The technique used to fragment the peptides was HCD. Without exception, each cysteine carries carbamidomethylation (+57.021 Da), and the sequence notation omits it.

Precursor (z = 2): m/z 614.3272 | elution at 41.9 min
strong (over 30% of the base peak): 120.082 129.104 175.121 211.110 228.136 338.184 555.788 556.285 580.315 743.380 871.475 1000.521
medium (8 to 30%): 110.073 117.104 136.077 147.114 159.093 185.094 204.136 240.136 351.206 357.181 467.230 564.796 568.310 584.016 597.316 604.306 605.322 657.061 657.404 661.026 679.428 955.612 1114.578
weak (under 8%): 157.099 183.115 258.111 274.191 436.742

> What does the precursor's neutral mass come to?
Result 1226.640 Da; calc: (m/z − 1.00728) × 2.

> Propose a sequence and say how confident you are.
VQEKYLEYR 0.99

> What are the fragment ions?
ion	m/z
y1 +R	175.121
y2 +Y	338.184
y3 +E	467.230
y4 +L	580.315
y5 +Y	743.380
y6 +K	871.475
y7 +E	1000.521
y8 2+ +Q	564.796
b2 +VQ	228.136
b3 +E	357.181
y8-H2O 2+	555.788
y8-NH3 2+	556.285
b2-NH3	211.110
prec-H2O 2+	605.322
int QE	258.111
immonium Y	136.077

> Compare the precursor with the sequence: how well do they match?
m/z (calc) = 614.3220; error = +8.4 ppm.

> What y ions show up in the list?
y1, y2, y3, y4, y5, y6, y7 and y8.

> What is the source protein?
Melanoma-associated antigen 1 (MAGEA1, P43355), residues 244 to 252.